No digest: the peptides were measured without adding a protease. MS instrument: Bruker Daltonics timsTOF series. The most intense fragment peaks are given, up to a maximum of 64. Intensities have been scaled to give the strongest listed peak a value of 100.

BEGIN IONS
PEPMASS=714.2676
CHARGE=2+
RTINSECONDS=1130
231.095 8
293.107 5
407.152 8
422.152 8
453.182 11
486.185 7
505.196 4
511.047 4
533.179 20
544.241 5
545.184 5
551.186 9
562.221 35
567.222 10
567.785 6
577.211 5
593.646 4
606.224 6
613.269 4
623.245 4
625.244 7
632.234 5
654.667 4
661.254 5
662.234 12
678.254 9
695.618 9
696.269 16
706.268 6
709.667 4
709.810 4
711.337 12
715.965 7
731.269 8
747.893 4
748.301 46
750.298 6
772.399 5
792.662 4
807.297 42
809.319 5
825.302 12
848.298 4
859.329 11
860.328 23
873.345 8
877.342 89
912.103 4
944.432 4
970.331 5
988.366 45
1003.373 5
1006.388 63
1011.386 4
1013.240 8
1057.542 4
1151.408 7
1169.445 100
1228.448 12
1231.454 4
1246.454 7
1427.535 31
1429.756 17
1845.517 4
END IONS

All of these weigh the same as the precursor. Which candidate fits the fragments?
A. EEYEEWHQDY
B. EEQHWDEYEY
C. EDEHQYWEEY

A, EEYEEWHQDY.

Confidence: 99%
Fragment matches: 562.22 y4; 748.30 y5 +W; 877.34 y6 +E; 1006.39 y7 +E; 1169.45 y8 +Y; 422.15 b3 +EEY; 1003.37 b7; 1246.45 b9 +QD; 407.15 y3-H2O; 731.27 y5-NH3; 859.33 y6-H2O; 988.37 y7-H2O; 533.18 b4-H2O; 848.30 b6-H2O; 1228.45 b9-H2O; 231.10 a2; 1427.54 p; 293.11 int. EY; 453.18 int. EWH; 551.19 int. EYEE; 567.22 int. WHQD